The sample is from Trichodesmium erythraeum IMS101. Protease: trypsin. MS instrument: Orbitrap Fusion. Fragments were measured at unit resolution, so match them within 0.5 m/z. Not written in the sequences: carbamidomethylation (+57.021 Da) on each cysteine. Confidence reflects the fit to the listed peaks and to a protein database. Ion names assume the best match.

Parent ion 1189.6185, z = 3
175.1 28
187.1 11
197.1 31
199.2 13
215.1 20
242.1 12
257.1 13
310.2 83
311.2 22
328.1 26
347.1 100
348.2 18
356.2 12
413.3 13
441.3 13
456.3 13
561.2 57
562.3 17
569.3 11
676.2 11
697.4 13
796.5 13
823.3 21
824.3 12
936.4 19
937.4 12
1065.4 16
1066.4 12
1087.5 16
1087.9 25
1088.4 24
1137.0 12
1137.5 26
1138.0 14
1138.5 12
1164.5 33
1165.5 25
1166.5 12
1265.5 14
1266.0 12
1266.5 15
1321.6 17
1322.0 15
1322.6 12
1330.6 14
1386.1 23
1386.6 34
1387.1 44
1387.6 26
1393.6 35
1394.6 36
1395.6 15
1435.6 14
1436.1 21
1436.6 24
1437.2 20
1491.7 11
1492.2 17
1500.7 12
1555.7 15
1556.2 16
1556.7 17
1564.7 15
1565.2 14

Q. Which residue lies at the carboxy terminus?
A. Arginine, R.

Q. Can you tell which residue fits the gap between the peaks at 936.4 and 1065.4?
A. Peak-to-peak difference 129.0; matches glutamate (E), residue mass 129.0.

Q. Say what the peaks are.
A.
175.1 y1
347.1 y3
561.2 y5
676.2 y6
823.3 y7
936.4 y8
1065.4 y9
1164.5 y10
1393.6 y13
1137.5 y21++
1265.5 y23++
1386.6 y25++
1436.1 y26++
215.1 b2
328.1 b3
441.3 b4
569.3 b5
697.4 b6
796.5 b7
197.1 b2-H2O
310.2 b3-H2O
187.1 a2
1087.5 y20++ or b19++
562.3 y5 M+1
824.3 y7 M+1
937.4 y8 M+1
1066.4 y9 M+1
1165.5 y10 M+1
1394.6 y13 M+1

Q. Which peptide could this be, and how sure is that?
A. ITLIQQVLQQEVRPVLAEDGGDVELFDVDGDR
Reliability: secure
Also possible: none

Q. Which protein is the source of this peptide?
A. Nitrogen fixation protein NifU (nifU, Q9KJL8), residues 220 to 251; the same sequence is also encoded elsewhere (other genes: 1).

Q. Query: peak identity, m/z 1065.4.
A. The ion observed at m/z 1065.4 is y9. It represents the last 9 residues (ELFDVDGDR), charge 1+.